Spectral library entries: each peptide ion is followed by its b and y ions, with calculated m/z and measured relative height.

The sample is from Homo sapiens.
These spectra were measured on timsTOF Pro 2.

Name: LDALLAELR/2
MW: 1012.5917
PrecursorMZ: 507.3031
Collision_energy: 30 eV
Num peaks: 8
288.203 33 y2
300.155 32 b3
417.246 80 y3
488.283 29 y4
601.367 82 y5
714.451 100 y6
785.488 94 y7
900.515 67 y8

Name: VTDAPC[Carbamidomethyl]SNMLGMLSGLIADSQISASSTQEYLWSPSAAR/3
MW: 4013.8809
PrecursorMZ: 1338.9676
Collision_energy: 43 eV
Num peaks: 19
387.187 16 b4
501.278 81 y5
588.310 100 y6
774.389 40 y7
845.346 12 b8
870.913 48 y16++
887.473 46 y8
976.386 29 b9
1050.537 12 y9
1092.514 53 y20++
1128.032 63 y21++
1179.579 73 y10
1184.574 27 y22++
1269.627 22 y24++
1307.638 11 y11
1390.616 34 b13
1408.686 24 y12
1495.718 56 y13
1647.754 11 b16

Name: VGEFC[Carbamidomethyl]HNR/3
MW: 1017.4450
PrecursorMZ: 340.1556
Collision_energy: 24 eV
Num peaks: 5
289.162 52 y2
367.164 100 y5++
426.221 46 y3
586.251 20 y4
733.320 17 y5

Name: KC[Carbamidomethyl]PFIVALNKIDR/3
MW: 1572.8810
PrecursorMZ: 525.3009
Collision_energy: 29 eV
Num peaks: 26
289.133 41 b2
290.146 11 y2
323.188 69 y5++
373.207 20 b6++
379.730 32 y6++
403.230 46 y3
408.725 26 b7++
415.248 36 y7++
464.782 31 y8++
531.325 42 y4
533.254 38 b4
586.336 14 b10++
594.859 16 y10++
643.385 39 y11++
645.368 99 y5
646.338 36 b5
723.400 100 y12++
745.407 18 b6
758.452 46 y6
816.444 39 b7
829.489 31 y7
928.557 53 y8
929.528 7 b8
1041.641 29 y9
1188.710 38 y10
1285.763 18 y11